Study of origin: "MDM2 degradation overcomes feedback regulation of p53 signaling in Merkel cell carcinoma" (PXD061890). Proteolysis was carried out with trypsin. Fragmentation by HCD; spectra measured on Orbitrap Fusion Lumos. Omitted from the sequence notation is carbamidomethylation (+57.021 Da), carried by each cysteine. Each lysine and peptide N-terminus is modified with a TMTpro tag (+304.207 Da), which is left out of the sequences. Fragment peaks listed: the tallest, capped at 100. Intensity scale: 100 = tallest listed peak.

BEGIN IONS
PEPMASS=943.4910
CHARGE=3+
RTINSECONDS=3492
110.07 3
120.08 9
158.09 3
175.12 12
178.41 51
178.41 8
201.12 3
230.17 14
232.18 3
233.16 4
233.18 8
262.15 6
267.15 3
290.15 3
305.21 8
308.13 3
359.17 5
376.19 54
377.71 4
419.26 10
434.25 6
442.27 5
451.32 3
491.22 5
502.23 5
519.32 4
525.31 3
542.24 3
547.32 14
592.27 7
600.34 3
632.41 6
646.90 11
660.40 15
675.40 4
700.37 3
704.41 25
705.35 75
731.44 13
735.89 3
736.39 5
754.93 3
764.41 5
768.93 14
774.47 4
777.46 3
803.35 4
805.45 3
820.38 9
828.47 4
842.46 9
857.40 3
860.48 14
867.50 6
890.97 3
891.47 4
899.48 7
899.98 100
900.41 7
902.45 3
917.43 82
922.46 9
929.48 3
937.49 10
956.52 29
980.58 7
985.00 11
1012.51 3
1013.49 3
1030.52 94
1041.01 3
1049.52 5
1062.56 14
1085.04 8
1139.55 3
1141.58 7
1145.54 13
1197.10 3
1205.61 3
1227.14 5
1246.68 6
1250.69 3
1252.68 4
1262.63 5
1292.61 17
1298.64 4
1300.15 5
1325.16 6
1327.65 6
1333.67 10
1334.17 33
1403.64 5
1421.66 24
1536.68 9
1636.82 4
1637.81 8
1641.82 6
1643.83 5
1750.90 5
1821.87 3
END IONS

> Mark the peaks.
175.12 → y(1) +R
262.15 → y(2) +S
376.19 → y(3) +N
491.22 → y(4) +D
592.27 → y(5) +T
705.35 → y(6) +L
820.38 → y(7) +D
917.43 → y(8) +P
1030.52 → y(9) +I
1145.54 → y(10) +D
1292.61 → y(11) +F
1421.66 → y(12) +E
1536.68 → y(13) +D
985.00 → y(14)^2 +K
1049.52 → y(15)^2 +E
1085.04 → y(16)^2 +A
1141.58 → y(17)^2 +L
1205.61 → y(18)^2 +Q
419.26 → b(1) +N
547.32 → b(2) +Q
660.40 → b(3) +L
731.44 → b(4) +A
860.48 → b(5) +E
646.90 → b(6)^2 +K
704.41 → b(7)^2 +D
768.93 → b(8)^2 +E
842.46 → b(9)^2 +F
899.98 → b(10)^2 +D
956.52 → b(11)^2 +I
1062.56 → b(13)^2 +PD
1227.14 → b(16)^2 +LTD
158.09 → y(1)-NH3
359.17 → y(3)-NH3
803.35 → y(7)-NH3
900.41 → y(8)-NH3
1012.51 → y(9)-H2O
1013.49 → y(9)-NH3
1403.64 → y(12)-H2O
1041.01 → y(15)-NH3^2
1197.10 → y(18)-NH3^2
890.97 → b(10)-H2O^2
891.47 → b(10)-NH3^2
519.32 → a(2)
632.41 → a(3)
937.49 → parent-H2O^3
542.24 → int. PDLTD
120.08 → imm F
305.21 → intact tag

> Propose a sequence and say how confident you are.
NQLAEKDEFDIPDLTDNSR [high]

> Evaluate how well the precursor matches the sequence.
With a calculated m/z of 943.4901, the error comes to +0.9 ppm.

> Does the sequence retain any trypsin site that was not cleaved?
Missed after K6; count 1.

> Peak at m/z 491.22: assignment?
m/z 491.22 corresponds to y(4), i.e. the last 4 residues (DNSR), charge 1+.

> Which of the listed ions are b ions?
b1, b2, b3, b4, b5, b6, b7, b8, b9, b10, b11, b13 and b16.